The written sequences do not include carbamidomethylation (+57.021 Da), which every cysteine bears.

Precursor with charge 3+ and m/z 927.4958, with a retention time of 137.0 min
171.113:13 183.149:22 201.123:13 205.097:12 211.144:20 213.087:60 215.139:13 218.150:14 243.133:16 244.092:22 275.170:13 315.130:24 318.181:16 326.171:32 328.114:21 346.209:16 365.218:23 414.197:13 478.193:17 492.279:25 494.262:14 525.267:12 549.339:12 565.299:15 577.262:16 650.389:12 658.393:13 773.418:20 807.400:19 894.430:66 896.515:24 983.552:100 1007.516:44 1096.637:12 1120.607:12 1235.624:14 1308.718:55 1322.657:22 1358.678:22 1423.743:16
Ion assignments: y2 +AK (218.150), y3 +G (275.170), y4 +A (346.209), y7 +QAL (658.393), y8 +D (773.418), y10 +PL (983.552), y10^2+ (492.279), y11 +L (1096.637), y13 +PD (1308.718), y14 +D (1423.743), b2 +AV (171.113), b5 +DGA (414.197), b6 +Y (577.262), y2-NH3 (201.123), int DGA (244.092), int DQA (315.130), int LDP (326.171), int DPD (328.114), int PLDQA (525.267)
Possible sequences:
1. AVDGAYPLLGSVTLDPDLPLDQALAGAK - high
Formula: C125H202N30O41
Precursor error: +0.4 ppm
Matched intensity: 49%
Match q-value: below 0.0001
Organism: Ruegeria pomeroyi
Observed mass: 2779.466 Da
Order not fixed by the main ion series: A1-V2, D3-A5, P7-L14, P16-D17, P19-L20, Q22-L24, A27-K28
Probable co-eluting peptide: GFIEEQAGGTLENLSDILSNQAEFAK, 3+, precursor 927.79. Ions: b2 (205.097), b3 (318.181), y3 (365.218), y4 (494.262), y5 (565.299), y7 (807.400), y8 (894.430), y9 (1007.516), y10 (1120.607), y11 (1235.624), y12 (1322.657)

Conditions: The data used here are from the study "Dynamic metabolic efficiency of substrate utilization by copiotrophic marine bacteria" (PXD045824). Organisms in this study: Alteromonas macleodii and Ruegeria pomeroyi DSS-3. The sample: strain: DSS-3; material: cells; medium: glucose + acetate. The protease used was trypsin. Data acquired on Orbitrap Fusion.